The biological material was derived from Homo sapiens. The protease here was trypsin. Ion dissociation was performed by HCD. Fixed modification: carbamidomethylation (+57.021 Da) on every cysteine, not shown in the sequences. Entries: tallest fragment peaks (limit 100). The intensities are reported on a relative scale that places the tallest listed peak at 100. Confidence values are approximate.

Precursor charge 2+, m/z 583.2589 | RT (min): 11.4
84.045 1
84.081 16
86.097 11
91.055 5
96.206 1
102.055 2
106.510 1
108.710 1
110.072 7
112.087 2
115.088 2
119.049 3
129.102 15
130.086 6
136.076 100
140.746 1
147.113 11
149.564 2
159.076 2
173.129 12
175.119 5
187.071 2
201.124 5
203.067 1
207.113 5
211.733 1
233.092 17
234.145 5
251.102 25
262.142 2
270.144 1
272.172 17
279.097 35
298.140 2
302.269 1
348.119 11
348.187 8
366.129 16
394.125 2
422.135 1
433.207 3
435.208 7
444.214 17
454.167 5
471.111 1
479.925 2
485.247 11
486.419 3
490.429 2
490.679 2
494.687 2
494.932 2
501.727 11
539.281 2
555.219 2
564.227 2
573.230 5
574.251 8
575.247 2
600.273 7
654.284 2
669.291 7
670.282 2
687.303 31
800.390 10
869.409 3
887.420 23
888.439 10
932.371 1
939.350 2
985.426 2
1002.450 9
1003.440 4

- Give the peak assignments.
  {"147.113": "y1 +K", "234.145": "y2 +S", "348.187": "y3 +N", "485.247": "y4 +H", "600.273": "y5 +D", "687.303": "y6 +S", "800.390": "y7 +L", "887.420": "y8 +S", "444.214": "y8++", "1002.450": "y9 +D", "501.727": "y9++", "279.097": "b2 +YD", "366.129": "b3 +S", "932.371": "b8", "129.102": "y1-H2O", "130.086": "y1-NH3", "669.291": "y6-H2O", "670.282": "y6-NH3", "869.409": "y8-H2O", "435.208": "y8-H2O++", "985.426": "y9-NH3", "348.119": "b3-H2O", "251.102": "a2", "574.251": "prec-H2O++", "173.129": "internal-SL-CO", "201.124": "internal-SL", "203.067": "internal-DS", "454.167": "internal-SDHN", "84.081": "imm. K-NH3", "86.097": "imm. L/I", "110.072": "imm. H", "136.076": "imm. Y"}

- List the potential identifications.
  1) YDSLSDHNSK (prob. 0.99)

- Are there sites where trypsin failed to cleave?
  None.